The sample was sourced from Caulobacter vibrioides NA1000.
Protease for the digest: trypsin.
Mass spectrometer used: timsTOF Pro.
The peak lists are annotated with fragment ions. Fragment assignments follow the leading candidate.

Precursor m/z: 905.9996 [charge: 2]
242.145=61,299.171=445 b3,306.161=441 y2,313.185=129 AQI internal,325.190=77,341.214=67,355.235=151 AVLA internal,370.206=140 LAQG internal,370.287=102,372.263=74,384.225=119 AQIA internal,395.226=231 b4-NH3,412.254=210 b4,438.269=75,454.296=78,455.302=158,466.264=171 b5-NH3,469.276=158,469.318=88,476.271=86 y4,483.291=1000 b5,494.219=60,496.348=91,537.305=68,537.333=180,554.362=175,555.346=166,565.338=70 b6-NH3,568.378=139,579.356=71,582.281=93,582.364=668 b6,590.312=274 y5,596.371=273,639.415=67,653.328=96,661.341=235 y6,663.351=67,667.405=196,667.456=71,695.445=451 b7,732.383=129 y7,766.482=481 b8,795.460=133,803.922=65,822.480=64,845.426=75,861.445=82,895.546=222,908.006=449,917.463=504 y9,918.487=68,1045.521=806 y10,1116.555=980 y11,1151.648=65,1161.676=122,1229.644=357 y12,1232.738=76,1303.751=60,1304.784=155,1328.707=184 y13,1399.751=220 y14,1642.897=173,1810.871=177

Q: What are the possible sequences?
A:
#1 VAQIAVLAQGQAANGLMR - 99%